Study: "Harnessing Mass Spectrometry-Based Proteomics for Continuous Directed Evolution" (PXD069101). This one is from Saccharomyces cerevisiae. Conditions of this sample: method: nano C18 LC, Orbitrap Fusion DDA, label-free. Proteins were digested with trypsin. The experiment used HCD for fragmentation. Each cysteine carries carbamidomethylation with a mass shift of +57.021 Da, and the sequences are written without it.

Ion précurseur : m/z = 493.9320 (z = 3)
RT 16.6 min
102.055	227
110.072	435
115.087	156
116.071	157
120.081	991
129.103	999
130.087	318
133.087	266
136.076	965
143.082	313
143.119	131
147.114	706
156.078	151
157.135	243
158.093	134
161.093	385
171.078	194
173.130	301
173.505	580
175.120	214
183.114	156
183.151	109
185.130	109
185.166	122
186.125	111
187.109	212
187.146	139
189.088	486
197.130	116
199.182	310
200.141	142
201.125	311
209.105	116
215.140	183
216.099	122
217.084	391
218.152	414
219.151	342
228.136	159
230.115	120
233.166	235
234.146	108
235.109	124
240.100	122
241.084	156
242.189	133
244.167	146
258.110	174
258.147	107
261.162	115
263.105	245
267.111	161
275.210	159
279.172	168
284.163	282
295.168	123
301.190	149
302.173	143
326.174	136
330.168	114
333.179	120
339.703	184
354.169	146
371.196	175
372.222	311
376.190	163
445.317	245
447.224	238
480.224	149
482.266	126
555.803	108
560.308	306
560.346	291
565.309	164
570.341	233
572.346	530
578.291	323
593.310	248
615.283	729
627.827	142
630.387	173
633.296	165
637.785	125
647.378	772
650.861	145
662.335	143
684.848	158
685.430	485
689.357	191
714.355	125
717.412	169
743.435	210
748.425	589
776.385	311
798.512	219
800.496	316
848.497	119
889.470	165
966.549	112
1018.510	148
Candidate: QEIFDVTSN(+0.98)GLKK, firm
Modifications: deamidation on N9
Chemical formula: C65H106N16O23
Error: +8.4 ppm
Matched intensity: 30%
Backbone bonds with an ion: 9 of 12
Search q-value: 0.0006
Protein: Fatty acid synthase subunit beta (FAS1, P07149)
Protein's organism: Saccharomyces cerevisiae
Peak identities:
- 102.055: Imm-E
- 120.081: Imm-F
- 129.103: y1-H2O+
- 130.087: y1-NH3+
- 147.114: y1+
- 230.115: a2+
- 240.100: b2-H2O+
- 241.084: b2-NH3+
- 258.110: b2+
- 275.210: y2+
- 354.169: b3-NH3+
- 371.196: b3+
- 376.190: internal IFD
- 445.317: y4+
- 560.346: y5+
- 615.283: b5-H2O+
- 633.296: b5+
- 647.378: y6+
- 714.355: b6-H2O+
- 748.425: y7+